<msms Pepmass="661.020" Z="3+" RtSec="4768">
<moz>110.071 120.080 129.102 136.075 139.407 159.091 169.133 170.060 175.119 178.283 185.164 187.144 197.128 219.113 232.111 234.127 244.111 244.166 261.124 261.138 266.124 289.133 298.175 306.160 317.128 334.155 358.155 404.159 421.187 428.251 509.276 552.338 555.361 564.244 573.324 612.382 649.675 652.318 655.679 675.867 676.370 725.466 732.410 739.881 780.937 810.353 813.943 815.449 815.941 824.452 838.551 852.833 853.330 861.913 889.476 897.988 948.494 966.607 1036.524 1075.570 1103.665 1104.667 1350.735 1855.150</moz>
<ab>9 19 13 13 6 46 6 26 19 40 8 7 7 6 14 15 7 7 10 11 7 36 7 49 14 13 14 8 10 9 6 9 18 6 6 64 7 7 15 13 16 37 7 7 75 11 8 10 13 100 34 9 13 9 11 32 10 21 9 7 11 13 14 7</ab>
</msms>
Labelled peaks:
y1	175.119
y5	555.361
y6	612.382
y7	725.466
y8	838.551
y9	966.607
y10	1103.665
y10++	552.338
y12	1350.735
y12++	675.867
y13++	732.410
y14++	780.937
y15++	824.452
y16++	897.988
b2	334.155
b3	421.187
y15-H2O++	815.449
y15-NH3++	815.941
y16-NH3++	889.476
a2	306.160
internal-HQ	266.124
internal-SPL	298.175
imm. H	110.071
imm. F	120.080
imm. W	159.091
y12++ isotope	676.370
y10 isotope	1104.667
Possible identities:
1. WFSPLSC[Carbamidomethyl]HQLLGPGLLR 99%
PTMs: carbamidomethylation on C7
Formula: C92H141N25O22S
Explained intensity: 62%
Backbone bonds with an ion: 12 of 16
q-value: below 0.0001
Protein: Arf-GAP with Rho-GAP domain, ANK repeat and PH domain-containing protein 3 (ARAP3, Q8WWN8)
Protein positions: 785-801
Measured neutral mass: 1980.038 Da

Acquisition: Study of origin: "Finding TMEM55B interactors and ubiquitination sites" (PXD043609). The biological material was derived from Homo sapiens. Sample details: strain: U2OS; material: cells; genotype: overexpression of TMEM55B-GFP; extract: GFP immunoprecipitation, gel bands. The enzyme used for digestion was trypsin. Measured on Orbitrap Fusion Lumos (HCD).